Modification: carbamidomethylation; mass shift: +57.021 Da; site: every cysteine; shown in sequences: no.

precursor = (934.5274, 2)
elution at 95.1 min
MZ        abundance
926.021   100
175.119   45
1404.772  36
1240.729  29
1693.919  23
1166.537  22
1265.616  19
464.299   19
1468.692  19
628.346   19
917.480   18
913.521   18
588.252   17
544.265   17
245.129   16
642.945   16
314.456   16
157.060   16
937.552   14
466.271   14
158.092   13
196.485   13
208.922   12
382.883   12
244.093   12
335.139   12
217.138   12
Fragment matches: 175.119 = y1 +R | 628.346 = y6 | 937.552 = y9 +PVL | 1404.772 = y13 | 464.299 = b4 | 466.271 = b8²⁺ | 1240.729 = b11 +PVL | 1693.919 = b16 | 158.092 = y1-NH3 | 913.521 = b8-H2O | 926.021 = precursor-NH3²⁺
Best hit: PPLRPQQNPVLPVAGER, fairly high
PTMs: none
Calculated monoisotopic mass: 1867.0428 Da
Precursor mass error: -1.4 ppm
Protein's organism: Homo sapiens
Stretches of unproven order: P1-R4, P5-N8, P9-L11, P12-E16

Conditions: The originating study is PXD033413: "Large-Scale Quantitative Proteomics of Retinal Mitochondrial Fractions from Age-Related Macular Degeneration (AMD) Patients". The sample originates from Homo sapiens. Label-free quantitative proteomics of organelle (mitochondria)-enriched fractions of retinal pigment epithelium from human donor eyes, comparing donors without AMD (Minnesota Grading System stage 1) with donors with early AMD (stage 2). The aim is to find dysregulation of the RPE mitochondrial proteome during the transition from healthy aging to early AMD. Sample conditions: material: retinal pigment epithelium, organelle-enriched fraction; clinical group: early AMD (Minnesota Grading System stage 2). Proteins were digested with trypsin. What were the spectra measured on? Orbitrap Fusion Lumos.